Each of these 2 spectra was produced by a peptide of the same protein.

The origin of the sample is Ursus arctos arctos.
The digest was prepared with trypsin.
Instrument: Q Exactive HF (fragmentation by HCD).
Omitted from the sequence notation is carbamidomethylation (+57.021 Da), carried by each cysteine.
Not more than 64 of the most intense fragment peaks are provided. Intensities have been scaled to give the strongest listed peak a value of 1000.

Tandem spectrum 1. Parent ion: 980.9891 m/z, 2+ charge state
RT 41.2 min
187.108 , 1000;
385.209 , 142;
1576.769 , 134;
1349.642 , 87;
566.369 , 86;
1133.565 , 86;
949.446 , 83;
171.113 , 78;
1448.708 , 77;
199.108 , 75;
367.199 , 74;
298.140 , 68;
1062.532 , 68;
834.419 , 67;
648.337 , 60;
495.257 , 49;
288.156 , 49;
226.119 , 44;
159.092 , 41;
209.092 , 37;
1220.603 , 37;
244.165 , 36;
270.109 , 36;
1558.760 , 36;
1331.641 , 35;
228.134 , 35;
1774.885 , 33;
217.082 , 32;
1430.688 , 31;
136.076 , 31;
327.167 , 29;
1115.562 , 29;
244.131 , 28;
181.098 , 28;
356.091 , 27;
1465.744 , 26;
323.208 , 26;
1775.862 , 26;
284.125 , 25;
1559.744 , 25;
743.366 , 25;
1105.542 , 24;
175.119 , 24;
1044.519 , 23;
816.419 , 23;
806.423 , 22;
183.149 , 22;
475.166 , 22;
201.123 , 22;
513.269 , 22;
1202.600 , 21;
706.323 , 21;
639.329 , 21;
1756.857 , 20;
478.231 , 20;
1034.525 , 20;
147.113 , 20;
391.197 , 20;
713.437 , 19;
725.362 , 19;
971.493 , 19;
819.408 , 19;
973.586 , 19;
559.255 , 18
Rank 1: DKFSGLWDLASEVQPTPA
Confidence: very strong
Peak identities:
| m/z | ion |
|---|---|
| 187.108 | y2 |
| 385.209 | y4 |
| 1576.769 | b14 |
| 1349.642 | b12 |
| 1133.565 | b10 |
| 949.446 | b8 |
| 171.113 | int. GL |
| 1448.708 | b13 |
| 199.108 | int. PT |
| 367.199 | y4-H2O |
| 1062.532 | b9 |
| 834.419 | b7 |
| 648.337 | b6 |
| 495.257 | y5-H2O |
| 288.156 | y3 |
| 226.119 | b2-H2O |
| 159.092 | imm W |
| 1220.603 | b11 |
| 1558.760 | b14-H2O |
| 1331.641 | b12-H2O |
| 228.134 | int. VQ |
| 1774.885 | b16 |
| 217.082 | int. SE |
| 1430.688 | b13-H2O |
| 327.167 | int. QPT |
| 1115.562 | b10-H2O |
| 244.131 | b2 |
| 181.098 | int. PT-H2O |
| 1465.744 | y14-H2O |
| 1559.744 | b14-NH3 |
| 1044.519 | b9-H2O |
| 806.423 | a7 |
| 513.269 | y5 |
| 1202.600 | b11-H2O |
| 1756.857 | b16-H2O |
| 478.231 | b4 |
| 391.197 | b3 |

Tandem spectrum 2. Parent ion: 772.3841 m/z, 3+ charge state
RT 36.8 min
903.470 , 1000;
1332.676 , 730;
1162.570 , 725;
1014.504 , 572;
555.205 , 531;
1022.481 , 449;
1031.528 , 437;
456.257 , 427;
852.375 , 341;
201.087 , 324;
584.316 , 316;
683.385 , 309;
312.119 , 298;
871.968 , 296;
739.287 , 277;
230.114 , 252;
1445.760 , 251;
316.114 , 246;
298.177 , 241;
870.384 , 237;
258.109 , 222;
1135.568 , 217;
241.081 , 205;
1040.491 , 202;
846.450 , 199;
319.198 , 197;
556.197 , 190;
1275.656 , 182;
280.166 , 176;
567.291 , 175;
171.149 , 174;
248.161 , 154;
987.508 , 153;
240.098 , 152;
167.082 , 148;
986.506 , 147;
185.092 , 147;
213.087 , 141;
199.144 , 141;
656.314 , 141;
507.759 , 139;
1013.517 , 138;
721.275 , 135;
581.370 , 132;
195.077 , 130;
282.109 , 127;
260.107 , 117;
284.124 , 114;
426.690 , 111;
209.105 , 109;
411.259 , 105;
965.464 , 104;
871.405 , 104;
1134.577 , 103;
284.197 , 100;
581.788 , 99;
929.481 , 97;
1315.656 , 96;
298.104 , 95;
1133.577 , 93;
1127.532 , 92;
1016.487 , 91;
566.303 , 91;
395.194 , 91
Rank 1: QEAEDPSLLGLMQGYVQHATK
Confidence: very strong
Peak identities:
| m/z | ion |
|---|---|
| 903.470 | y8 |
| 1332.676 | y12 |
| 1162.570 | y10 |
| 1014.504 | y9-NH3 |
| 555.205 | b5-H2O |
| 1022.481 | b10-H2O |
| 1031.528 | y9 |
| 456.257 | y4 |
| 852.375 | b8-H2O |
| 201.087 | int. EA |
| 584.316 | y5 |
| 683.385 | y6 |
| 312.119 | b3-NH3 |
| 871.968 | y16++ |
| 739.287 | b7-H2O |
| 230.114 | a2 |
| 1445.760 | y13 |
| 316.114 | int. AED |
| 298.177 | int. PSL |
| 870.384 | b8 |
| 258.109 | b2 |
| 1135.568 | b11-H2O |
| 241.081 | b2-NH3 |
| 1040.491 | b10 |
| 846.450 | y7 |
| 319.198 | y3 |
| 1275.656 | y11 |
| 280.166 | int. PSL-H2O |
| 567.291 | y5-NH3 |
| 248.161 | y2 |
| 240.098 | b2-H2O |
| 167.082 | int. PS-H2O |
| 185.092 | int. PS |
| 213.087 | int. DP |
| 507.759 | y9-NH3++ |
| 1013.517 | y9-H2O |
| 581.370 | int. PSLLGL |
| 260.107 | int. MQ |
| 209.105 | int. HA |
| 411.259 | int. PSLL |
| 965.464 | b9-H2O |
| 284.197 | int. LLG |
| 581.788 | y10++ |
| 929.481 | y17++ |
| 1315.656 | y12-NH3 |
| 298.104 | int. AED-H2O |
| 566.303 | y5-H2O |

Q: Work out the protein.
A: Apolipoprotein C-III (APOC3, A0A452S109, Ursus americanus).

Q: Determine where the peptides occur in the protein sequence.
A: QEAEDPSLLGLMQGYVQHATK (21-41), DKFSGLWDLASEVQPTPA (79-96).

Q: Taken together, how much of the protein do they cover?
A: That is 39 of 100 residues, so 39%.